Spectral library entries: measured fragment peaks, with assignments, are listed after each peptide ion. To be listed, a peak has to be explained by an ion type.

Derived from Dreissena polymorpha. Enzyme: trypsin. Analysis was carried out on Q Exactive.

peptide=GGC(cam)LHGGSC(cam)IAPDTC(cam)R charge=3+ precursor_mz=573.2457
BEGIN PEAKS
133.043 ... 14 imm. C(cam)
158.092 ... 6 y1-NH3
175.119 ... 31 y1
213.088 ... 3 int PD
217.081 ... 2 int DT
275.081 ... 2 b3
324.642 ... 27 y5 2+
436.198 ... 42 y3
497.228 ... 8 a5
525.223 ... 10 b5
551.222 ... 21 y4
631.249 ... 7 y5-NH3
639.270 ... 4 b7
648.277 ... 100 y5
719.313 ... 17 y6
726.299 ... 7 b8
868.313 ... 12 b9-H2O
886.328 ... 29 b9
971.414 ... 3 a10
999.416 ... 7 b10
END PEAKS
Posterior probability: 99%